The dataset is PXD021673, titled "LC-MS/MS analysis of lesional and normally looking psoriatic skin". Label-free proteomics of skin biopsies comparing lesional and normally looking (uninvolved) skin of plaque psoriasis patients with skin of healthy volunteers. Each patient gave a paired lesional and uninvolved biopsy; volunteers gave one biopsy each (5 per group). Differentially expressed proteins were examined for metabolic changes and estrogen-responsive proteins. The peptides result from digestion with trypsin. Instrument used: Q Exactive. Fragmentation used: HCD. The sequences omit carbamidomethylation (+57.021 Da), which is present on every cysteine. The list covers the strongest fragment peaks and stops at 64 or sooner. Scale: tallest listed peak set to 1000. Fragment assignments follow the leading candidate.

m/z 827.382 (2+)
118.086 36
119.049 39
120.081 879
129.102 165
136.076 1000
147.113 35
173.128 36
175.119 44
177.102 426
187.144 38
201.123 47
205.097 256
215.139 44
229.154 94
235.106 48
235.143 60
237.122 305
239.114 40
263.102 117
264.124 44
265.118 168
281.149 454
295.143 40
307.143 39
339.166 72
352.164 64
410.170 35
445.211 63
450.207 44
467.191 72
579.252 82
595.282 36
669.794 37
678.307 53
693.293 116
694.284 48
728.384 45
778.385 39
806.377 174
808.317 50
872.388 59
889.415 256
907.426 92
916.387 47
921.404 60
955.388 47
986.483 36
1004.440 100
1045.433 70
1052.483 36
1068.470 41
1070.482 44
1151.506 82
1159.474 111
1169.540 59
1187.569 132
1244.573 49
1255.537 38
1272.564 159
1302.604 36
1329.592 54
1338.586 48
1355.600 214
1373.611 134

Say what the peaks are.
118.086 -> y1 | 120.081 -> imm. F | 136.076 -> imm. Y | 177.102 -> a2 | 187.144 -> int. LT-28 | 205.097 -> b2 | 215.139 -> int. LT | 235.106 -> int. FD-28 | 237.122 -> int. TY-28 | 239.114 -> int. TH | 263.102 -> int. FD | 265.118 -> int. TY | 281.149 -> y2 | 295.143 -> int. FF | 352.164 -> b3 | 410.170 -> int. FFD | 450.207 -> int. PNTH | 467.191 -> b4 | 579.252 -> int. PNTHE | 678.307 -> b12-18^2+ | 693.293 -> int. PNTHEN | 916.387 -> b8 | 1045.433 -> b9 | 1159.474 -> b10 | 1169.540 -> y10-18 | 1187.569 -> y10 | 1244.573 -> a11 | 1255.537 -> b11-17 | 1272.564 -> b11 | 1302.604 -> y11 | 1355.600 -> b12-18 | 1373.611 -> b12

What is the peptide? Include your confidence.
GFFDPNTHENLTYV
Confidence in the match: very strong
Not ruled out: none

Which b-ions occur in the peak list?
b2, b3, b4, b8, b9, b10, b11 and b12.

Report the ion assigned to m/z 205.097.
It is b2 at m/z 205.097: the first 2 residues (GF), charge 1+.